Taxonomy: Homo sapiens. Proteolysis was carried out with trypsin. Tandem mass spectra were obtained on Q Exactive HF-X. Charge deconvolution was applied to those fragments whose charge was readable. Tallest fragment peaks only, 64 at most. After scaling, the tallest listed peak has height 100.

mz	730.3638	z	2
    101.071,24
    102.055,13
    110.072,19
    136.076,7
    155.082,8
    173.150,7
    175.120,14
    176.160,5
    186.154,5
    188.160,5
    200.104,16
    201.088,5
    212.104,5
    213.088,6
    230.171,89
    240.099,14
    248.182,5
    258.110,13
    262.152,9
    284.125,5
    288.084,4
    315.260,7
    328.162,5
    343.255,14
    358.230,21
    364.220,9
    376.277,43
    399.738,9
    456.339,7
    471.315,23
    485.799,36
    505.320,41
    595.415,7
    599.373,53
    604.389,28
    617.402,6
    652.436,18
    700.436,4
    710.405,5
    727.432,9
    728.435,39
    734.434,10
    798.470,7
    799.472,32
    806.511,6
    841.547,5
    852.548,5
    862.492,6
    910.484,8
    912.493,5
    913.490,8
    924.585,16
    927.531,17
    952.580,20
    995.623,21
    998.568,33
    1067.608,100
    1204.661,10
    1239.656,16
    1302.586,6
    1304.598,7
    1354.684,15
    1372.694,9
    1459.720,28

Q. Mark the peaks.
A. 343.255 [b1]; 456.339 [b2]; 952.580 [b7]; 1067.608 [b8]; 1239.656 [b10]; 1354.684 [b11]; 595.415 [b3-NH3]; 652.436 [b4-NH3]; 806.511 [b6-NH3]; 315.260 [a1]; 924.585 [a7]; 1459.720 [precursor]; 102.055 [E immonium]; 230.171 [whole tag]

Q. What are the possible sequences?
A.
1. (tmt)-LIRGPGEN(deam)GDDS (prob. 0.99)

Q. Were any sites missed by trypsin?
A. Yes; the enzyme missed 1, after R3.